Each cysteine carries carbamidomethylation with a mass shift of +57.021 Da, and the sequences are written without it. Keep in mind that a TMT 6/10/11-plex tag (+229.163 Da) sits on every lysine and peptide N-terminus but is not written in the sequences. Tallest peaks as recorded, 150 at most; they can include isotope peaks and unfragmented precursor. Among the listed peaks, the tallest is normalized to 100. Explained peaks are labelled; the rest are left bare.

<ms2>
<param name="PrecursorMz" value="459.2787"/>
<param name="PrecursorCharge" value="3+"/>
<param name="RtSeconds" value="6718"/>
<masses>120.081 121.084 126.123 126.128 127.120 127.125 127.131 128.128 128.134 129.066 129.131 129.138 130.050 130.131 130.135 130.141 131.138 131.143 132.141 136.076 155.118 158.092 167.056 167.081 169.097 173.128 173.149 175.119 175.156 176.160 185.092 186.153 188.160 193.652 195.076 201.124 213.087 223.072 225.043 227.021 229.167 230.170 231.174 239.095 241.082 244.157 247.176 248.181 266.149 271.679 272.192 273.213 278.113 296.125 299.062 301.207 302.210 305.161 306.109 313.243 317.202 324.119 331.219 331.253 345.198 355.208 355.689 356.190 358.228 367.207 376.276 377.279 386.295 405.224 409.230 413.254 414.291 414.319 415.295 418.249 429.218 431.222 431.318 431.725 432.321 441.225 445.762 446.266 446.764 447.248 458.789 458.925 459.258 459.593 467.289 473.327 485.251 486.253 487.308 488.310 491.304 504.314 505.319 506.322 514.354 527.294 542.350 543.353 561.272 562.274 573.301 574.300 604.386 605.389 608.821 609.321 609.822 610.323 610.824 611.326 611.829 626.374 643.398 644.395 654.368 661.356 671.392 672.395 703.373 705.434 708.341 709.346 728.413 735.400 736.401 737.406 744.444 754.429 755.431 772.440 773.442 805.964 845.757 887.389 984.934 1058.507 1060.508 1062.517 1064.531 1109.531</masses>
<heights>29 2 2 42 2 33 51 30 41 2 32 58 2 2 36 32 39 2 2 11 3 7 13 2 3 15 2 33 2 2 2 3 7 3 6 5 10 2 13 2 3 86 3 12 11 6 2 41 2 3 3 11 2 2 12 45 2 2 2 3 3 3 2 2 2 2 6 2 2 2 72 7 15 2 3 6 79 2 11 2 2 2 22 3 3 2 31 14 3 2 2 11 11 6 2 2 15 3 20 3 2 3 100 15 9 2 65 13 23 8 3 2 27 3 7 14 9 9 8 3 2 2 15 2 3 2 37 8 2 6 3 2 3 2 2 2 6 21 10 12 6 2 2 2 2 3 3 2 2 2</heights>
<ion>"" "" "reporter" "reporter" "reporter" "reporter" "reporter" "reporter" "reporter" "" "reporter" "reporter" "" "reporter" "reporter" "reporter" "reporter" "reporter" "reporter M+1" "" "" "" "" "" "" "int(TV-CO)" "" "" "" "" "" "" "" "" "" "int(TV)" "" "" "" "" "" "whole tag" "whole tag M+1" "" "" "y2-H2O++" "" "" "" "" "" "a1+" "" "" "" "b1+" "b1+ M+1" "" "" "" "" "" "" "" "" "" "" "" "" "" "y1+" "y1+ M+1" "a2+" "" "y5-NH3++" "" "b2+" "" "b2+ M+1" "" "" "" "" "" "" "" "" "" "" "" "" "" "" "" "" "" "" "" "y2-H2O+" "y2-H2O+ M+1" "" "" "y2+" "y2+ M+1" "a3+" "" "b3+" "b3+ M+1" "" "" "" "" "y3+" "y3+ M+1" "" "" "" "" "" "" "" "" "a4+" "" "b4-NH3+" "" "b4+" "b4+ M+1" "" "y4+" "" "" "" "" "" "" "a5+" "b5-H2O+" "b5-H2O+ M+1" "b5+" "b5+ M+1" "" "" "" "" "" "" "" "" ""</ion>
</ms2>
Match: AIQETVEK, probability 99%
Mods: only the fixed ones
Elemental formula: C55[13C]8H108N12[15N]2O19
Calculated monoisotopic mass: 1374.8124 Da
Mass error: +1.3 ppm
Intensity explained: 67%
Protein: Conserved oligomeric Golgi complex subunit 8 (COG8, Q96MW5)
Position in protein: 382-389
Measured neutral mass: 1374.814 Da

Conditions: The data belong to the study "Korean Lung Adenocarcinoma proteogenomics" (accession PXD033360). Sample origin: Homo sapiens. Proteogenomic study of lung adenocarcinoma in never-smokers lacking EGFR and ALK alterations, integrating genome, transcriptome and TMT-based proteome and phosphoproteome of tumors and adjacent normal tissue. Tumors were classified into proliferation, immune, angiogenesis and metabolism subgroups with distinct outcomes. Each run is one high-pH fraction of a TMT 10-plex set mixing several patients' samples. The sample: material: lung tissue; clinical group: never-smoker lung adenocarcinoma without EGFR or ALK alteration; extract: tryptic peptides, high-pH reversed-phase fraction, global proteome; fraction: 9. Digestion protease: trypsin. Mass spectrometer Q Exactive, fragmentation HCD.